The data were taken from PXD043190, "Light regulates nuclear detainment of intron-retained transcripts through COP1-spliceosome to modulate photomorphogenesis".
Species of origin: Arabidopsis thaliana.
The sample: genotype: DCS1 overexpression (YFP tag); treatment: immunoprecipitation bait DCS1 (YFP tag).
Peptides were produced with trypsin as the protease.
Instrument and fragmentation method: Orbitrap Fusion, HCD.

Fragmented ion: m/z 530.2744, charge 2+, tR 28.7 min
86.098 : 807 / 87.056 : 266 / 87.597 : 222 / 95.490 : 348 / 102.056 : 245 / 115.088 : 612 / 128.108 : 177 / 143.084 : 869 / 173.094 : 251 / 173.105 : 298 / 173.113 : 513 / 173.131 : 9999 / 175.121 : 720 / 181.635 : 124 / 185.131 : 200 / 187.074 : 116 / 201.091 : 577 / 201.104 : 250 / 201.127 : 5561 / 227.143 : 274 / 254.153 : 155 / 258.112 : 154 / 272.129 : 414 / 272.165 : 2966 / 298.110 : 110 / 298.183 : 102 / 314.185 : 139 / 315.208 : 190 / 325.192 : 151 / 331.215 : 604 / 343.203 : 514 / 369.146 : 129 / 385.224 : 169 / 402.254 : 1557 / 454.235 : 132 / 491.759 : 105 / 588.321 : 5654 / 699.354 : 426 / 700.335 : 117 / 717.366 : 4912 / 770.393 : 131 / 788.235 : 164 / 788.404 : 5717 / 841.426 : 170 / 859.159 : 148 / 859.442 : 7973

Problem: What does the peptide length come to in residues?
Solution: 11 residues in total.

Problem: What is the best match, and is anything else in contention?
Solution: SLAAEGEAGVR
P(correct): 0.99

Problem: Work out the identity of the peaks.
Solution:
175.121	y1
331.215	y3
402.254	y4
588.321	y6
717.366	y7
788.404	y8
859.442	y9
201.127	b2
272.165	b3
343.203	b4
314.185	y3-NH3
385.224	y4-NH3
699.354	y7-H2O
700.335	y7-NH3
770.393	y8-H2O
841.426	y9-H2O
254.153	b3-H2O
325.192	b4-H2O
454.235	b5-H2O
173.131	a2
315.208	a4
115.088	AA-CO internal
143.084	AA internal
173.094	AE-CO internal
185.131	LA internal
187.074	EG internal
201.091	AE internal
258.112	AEG internal
272.129	AAE internal
86.098	imm(L/I)
102.056	imm(E)